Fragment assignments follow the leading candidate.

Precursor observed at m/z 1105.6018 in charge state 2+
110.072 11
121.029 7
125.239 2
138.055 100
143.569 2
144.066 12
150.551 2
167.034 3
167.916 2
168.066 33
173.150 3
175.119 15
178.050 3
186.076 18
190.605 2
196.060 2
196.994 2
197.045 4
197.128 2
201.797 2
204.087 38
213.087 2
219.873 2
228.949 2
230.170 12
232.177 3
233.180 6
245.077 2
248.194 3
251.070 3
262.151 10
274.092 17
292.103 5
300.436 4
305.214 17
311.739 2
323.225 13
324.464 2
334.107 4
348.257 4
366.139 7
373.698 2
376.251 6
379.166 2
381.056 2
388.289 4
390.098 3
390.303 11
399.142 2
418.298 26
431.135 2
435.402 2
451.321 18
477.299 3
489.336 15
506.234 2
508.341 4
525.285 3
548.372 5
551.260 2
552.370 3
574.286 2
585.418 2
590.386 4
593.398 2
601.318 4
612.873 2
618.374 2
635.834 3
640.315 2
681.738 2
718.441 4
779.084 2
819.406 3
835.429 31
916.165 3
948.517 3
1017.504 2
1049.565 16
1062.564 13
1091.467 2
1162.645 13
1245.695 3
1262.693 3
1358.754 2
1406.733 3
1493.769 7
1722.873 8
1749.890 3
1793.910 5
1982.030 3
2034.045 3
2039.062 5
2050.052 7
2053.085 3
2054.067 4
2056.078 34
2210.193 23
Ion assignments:
- y1, 175.119
- y2, 262.151
- tag ion, 305.214
- a1, 390.303
- b1, 418.298
- b2, 489.336
- y9^2+, 525.285
- int PVTFE, 574.286
- b3, 590.386
- b4, 718.441
- y7, 835.429
- y8, 948.517
- y9, 1049.565
- y10, 1162.645
- b9, 1262.693
- b10-NH3, 1358.754
- precursor, 2210.193
Peptide candidates:
1. (tmtpro)-LATQSNEITIPVTFESR - 99%
Modified residues: a TMTpro tag on the N-terminus; Elemental formula: C91[13C]7H161N23[15N]2O32; Matched intensity: 27%; Backbone bonds with an ion: 10 of 16; Source protein: Heat shock protein beta-1 (HSPB1, P04792); Organism: Homo sapiens; Neutral mass: 2209.189 Da

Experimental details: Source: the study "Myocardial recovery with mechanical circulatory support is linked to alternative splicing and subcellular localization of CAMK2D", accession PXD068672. The sample was obtained from Homo sapiens. SP3 digestion with Lys-C/trypsin, serial TiO2 then Fe-NTA phosphopeptide enrichment, TMTpro labelling, high-pH reversed-phase fractionation into 12 fractions, nanoLC C18 on Q Exactive HF-X, MS2 by HCD. Recorded for this sample: material: left ventricular myocardium. The proteins were cleaved with trypsin. Instrument of acquisition: Q Exactive HF-X. Processing: isotope clusters collapsed and converted to charge 1; other peaks left as measured.